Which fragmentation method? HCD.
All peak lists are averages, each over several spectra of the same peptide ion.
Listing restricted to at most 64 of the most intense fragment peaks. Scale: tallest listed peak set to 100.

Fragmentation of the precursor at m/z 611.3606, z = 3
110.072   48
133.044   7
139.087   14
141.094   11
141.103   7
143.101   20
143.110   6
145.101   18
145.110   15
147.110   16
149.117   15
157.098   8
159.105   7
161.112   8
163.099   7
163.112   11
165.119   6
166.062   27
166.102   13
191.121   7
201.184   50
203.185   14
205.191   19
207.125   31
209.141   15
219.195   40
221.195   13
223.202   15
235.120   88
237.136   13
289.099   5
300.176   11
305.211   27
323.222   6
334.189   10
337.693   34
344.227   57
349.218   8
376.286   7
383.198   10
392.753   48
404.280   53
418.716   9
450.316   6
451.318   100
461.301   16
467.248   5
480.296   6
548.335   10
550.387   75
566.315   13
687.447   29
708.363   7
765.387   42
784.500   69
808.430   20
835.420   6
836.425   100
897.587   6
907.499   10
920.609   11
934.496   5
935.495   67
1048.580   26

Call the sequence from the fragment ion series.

Precursor (3+) at m/z 611.3606: neutral mass 1831.060 Da.

The y ladder begins at 19.018 (water plus a proton) and is read from the C-terminus:
y1 451.318: +432.300 = K(+304.21)
y2 550.387: +99.069 = V
y3 687.447: +137.060 = H
y4 784.500: +97.053 = P
y5 897.587: +113.087 = L/I
End of the y ladder to MH+: 934.48 = a gap of unknown composition

We read the b series from the N-terminus, starting from a proton (1.007):
b1 404.280: +403.273 = V with the terminal +304.21
b2 461.301: +57.021 = G
b3 548.335: +87.034 = S
b ion 708.363: +160.028 = a gap (could be C + G, in either order)
b ion 765.387: +57.024 = G
b ion 836.425: +71.038 = A
b ion 935.495: +99.070 = V
b ion 1048.580: +113.085 = L/I

Putting the steps together: (itraq8)-VGS<160.028>GAVLPHVK(itraq8). This is not a full sequence. Read L as L or I.

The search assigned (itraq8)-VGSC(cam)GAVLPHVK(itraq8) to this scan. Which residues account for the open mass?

Gap 160.028 -> C(cam) (160.031)
Total: 1831.060 Da calculated, 1831.060 Da from the precursor.

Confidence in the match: 99%
Peak annotations:
immonium H: 110.07
immonium C(cam): 133.04
internal PH-CO: 207.13
internal HV-CO: 209.14
internal PH: 235.12
internal HV: 237.14
internal C(cam)GA: 289.10
intact tag: 305.21
internal PHV: 334.19
y_3²⁺: 344.23
a_1: 376.29
y_4²⁺: 392.75
b_1: 404.28
y_1: 451.32
b_2: 461.30
b_3: 548.34
y_2: 550.39
y_3: 687.45
b_4: 708.36
b_5: 765.39
y_4: 784.50
a_6: 808.43
b_6: 836.43
y_5: 897.59
a_7: 907.50
b_7: 935.50
b_8: 1048.58